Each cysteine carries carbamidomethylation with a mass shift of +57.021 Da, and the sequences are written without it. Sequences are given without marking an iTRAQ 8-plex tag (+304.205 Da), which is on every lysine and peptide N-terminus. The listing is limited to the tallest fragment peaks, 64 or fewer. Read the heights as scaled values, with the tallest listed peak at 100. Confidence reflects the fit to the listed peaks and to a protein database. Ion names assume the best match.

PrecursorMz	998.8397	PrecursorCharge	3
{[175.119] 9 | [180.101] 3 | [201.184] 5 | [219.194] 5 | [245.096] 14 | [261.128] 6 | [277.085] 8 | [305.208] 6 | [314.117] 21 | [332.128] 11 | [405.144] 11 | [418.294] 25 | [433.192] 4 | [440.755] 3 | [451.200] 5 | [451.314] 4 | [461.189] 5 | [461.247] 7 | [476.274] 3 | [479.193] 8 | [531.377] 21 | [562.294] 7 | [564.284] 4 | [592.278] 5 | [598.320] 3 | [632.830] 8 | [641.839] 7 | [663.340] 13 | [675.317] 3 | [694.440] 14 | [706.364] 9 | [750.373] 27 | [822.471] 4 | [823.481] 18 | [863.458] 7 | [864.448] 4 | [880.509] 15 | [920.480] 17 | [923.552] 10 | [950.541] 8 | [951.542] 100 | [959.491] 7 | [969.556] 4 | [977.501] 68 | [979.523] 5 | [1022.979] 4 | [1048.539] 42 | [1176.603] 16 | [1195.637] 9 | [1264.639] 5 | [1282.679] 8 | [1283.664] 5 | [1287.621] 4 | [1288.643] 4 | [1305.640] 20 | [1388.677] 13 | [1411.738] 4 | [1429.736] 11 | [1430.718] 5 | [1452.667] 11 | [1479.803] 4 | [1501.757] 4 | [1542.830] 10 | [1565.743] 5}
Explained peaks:
175.119,y1
245.096,PM[Oxidation] internal
261.128,IM[Oxidation] internal
277.085,M[Oxidation]E internal
314.117,PM[Oxidation]S-H2O internal
332.128,PM[Oxidation]S internal
405.144,M[Oxidation]EQ internal
418.294,b1
461.247,y4
479.193,PM[Oxidation]SF internal
531.377,b2
562.294,y5
592.278,PM[Oxidation]SFI internal
663.340,y6
694.440,b3
750.373,y7
823.481,b4
863.458,y8
880.509,b5
920.480,y9
923.552,a6
951.542,b6
959.491,y10-H2O
977.501,y10
1048.539,y11
1176.603,y12
1195.637,b8
1264.639,b9-H2O
1282.679,b9
1287.621,y13-H2O
1305.640,y13
1388.677,y14-CH4SO
1411.738,b10-H2O
1429.736,b10
1452.667,y14
1501.757,y15-CH4SO
1542.830,b11
1565.743,y15
Sequence: LLYEGAPM[Oxidation]SFIM[Oxidation]EQAGGLSTTGTQR
Certainty: secure, 99%
Alternatives: none found
Formula: C122[13C]7H208N33[15N]O43S2
Mass error: +6.4 ppm
Taxon: Phaeodactylum tricornutum
Neutral mass: 2993.497 Da
Residues whose order the peaks leave open: P7-M8, G22-Q24

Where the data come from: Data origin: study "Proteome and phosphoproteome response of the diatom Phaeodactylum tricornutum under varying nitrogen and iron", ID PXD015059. Sample species: Phaeodactylum tricornutum. Digested with trypsin. Which instrument? LTQ Orbitrap Velos.